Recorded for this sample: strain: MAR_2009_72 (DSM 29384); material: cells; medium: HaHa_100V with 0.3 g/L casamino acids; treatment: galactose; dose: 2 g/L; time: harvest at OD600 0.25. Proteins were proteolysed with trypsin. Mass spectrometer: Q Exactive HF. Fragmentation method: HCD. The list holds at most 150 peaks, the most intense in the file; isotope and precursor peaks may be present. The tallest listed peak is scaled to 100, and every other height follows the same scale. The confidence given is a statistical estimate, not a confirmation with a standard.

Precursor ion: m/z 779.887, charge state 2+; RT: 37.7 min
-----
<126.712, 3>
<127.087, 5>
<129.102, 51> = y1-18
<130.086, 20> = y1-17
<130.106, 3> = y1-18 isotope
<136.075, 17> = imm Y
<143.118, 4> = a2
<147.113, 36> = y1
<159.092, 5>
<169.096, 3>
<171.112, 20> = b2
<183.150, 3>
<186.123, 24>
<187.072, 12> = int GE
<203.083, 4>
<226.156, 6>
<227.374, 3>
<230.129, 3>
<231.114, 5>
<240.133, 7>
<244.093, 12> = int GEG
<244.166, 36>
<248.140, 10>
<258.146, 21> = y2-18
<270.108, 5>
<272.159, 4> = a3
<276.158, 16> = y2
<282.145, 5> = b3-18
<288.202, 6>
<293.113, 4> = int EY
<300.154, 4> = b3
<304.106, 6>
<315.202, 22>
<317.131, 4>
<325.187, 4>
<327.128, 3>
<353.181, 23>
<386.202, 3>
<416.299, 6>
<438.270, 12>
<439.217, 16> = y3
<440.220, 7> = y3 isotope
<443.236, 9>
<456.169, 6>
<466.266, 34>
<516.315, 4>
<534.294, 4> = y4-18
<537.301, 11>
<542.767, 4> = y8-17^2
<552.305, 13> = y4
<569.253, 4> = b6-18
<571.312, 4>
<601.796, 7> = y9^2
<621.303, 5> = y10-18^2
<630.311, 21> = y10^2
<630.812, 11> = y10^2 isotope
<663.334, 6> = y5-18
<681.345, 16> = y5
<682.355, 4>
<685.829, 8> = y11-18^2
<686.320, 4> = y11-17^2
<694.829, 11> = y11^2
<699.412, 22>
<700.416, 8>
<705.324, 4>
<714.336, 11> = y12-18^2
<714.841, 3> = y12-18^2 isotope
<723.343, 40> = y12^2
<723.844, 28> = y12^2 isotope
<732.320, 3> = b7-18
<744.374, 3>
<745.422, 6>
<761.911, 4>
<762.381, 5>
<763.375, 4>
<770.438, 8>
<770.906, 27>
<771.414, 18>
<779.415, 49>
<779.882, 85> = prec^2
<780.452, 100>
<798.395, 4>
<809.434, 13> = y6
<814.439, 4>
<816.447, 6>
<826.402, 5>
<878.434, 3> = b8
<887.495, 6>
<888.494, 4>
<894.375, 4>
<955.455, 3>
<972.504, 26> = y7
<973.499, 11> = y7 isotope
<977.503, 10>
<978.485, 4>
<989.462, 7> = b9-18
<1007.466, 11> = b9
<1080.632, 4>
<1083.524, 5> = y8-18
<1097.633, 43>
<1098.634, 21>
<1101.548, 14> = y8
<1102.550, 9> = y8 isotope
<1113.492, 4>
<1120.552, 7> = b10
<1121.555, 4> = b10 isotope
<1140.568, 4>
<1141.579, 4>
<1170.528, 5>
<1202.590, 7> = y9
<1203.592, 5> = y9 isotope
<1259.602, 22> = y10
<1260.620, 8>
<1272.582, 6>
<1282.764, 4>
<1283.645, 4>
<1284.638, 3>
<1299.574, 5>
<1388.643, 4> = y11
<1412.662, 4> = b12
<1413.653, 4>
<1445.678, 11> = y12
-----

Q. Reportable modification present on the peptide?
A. No.

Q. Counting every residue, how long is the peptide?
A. Residue count: 13.

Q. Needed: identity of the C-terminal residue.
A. Lysine (K)

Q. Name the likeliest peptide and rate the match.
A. {"IGEGTEYKELYEK": "99%"}

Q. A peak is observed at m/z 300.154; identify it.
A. m/z: 300.154 | Ion: b3 | Description: the first 3 residues (IGE), charge 1+

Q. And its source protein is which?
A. Phosphoenolpyruvate carboxylase (SAMN05192545_0480, A0ABY0U2B2, Maribacter dokdonensis), residues 819 to 831; it is shared, with other genes numbering 1.

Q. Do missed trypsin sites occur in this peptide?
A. Count: 1. Location: after K8.